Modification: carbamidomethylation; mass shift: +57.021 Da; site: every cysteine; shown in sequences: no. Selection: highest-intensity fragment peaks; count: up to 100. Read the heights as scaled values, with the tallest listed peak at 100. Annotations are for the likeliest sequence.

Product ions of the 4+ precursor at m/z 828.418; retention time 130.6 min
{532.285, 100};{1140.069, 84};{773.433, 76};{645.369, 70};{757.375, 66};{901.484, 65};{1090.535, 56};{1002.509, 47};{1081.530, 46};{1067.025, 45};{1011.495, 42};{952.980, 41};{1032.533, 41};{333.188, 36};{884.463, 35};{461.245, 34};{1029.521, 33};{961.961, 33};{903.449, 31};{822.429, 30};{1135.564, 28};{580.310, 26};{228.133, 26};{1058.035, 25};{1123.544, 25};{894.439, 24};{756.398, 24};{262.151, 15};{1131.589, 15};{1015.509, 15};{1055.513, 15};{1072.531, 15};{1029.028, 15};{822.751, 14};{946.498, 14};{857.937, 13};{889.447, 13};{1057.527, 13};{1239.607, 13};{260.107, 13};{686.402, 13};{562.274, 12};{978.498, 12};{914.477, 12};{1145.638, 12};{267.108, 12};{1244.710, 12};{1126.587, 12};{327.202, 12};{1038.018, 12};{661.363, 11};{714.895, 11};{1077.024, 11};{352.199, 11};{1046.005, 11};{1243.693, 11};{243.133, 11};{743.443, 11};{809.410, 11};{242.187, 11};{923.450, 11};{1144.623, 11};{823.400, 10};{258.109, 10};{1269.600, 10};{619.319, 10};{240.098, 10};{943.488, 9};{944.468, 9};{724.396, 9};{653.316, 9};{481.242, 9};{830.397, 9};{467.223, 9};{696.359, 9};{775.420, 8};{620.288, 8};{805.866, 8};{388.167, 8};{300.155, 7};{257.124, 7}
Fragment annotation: internal QQ at 257.124; internal MQ at 260.107; y2 at 262.151; y3 at 333.188; internal MQQ at 388.167; y4 at 461.245; b4 at 467.223; y5 at 532.285; b11^2+ at 562.274; b5 at 580.310; y6 at 645.369; b13-H2O^2+ at 653.316; y7-NH3 at 756.398; y7 at 773.433; b7 at 823.400; y8-NH3 at 884.463; b25^3+ at 889.447; b8 at 894.439; y8 at 901.484; b18^2+ at 961.961; b19-H2O^2+ at 1002.509; b19^2+ at 1011.495; y9-NH3 at 1015.509; y19-H2O^2+ at 1029.028; y19-NH3^2+ at 1029.521; y9 at 1032.533; y19^2+ at 1038.018; b20-H2O^2+ at 1046.005; b21-H2O^2+ at 1081.530; b21^2+ at 1090.535; b11 at 1123.544; y10 at 1131.589; b22^2+ at 1140.069; b24^2+ at 1269.600
Top candidate: TLDHLDQATGALSAERENVSAVMQQLAQASR, 0.98
Modified residues: none | Elemental formula: C136H228N44O50S | Backbone bonds with an ion: 17 of 30 | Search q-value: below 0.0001 | Organism: Pseudomonas aeruginosa

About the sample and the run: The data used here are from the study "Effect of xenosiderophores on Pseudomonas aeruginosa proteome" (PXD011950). The material is from Pseudomonas aeruginosa PAO1. Digestion of the proteins employed trypsin. The mass spectrometer was Q Exactive.